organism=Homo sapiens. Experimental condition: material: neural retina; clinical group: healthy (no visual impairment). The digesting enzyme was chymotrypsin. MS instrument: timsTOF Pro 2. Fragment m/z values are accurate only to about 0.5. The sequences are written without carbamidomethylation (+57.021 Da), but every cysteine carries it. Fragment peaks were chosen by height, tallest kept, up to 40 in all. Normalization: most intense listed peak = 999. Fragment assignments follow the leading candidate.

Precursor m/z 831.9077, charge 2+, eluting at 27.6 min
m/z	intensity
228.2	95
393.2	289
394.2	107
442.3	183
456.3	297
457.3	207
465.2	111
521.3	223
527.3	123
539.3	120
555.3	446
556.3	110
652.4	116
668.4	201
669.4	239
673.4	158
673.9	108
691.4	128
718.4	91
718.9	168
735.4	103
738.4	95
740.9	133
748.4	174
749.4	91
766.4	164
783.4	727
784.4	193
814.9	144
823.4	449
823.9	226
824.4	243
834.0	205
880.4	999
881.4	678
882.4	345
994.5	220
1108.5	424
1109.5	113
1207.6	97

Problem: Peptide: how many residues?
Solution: 15 residues in total.

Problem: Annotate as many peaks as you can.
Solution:
y4	393.2
y5	521.3
y6	668.4
y7	783.4
y8	880.4
y9	994.5
y10	1108.5
y11	1207.6
y13^2+	718.4
b2	228.2
b4	456.3
b5	555.3
b6	669.4
b6-17	652.4
a5	527.3
b7-17 or y7-17	766.4
y4 isotope	394.2
b5 isotope	556.3
y7 isotope	784.4
y8 isotope	881.4
y10 isotope	1109.5

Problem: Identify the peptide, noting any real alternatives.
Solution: INLDVNNPDFKAGVM(+15.99) (almost certain)

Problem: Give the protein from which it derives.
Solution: RNA transcription, translation and transport factor protein (RTRAF, Q9Y224), residues 121 to 135.

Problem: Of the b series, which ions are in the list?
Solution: b2, b4, b5 and b6.

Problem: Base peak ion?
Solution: Identity of m/z 880.4: y8 - the last 8 residues (PDFKAGVM), charge 1+.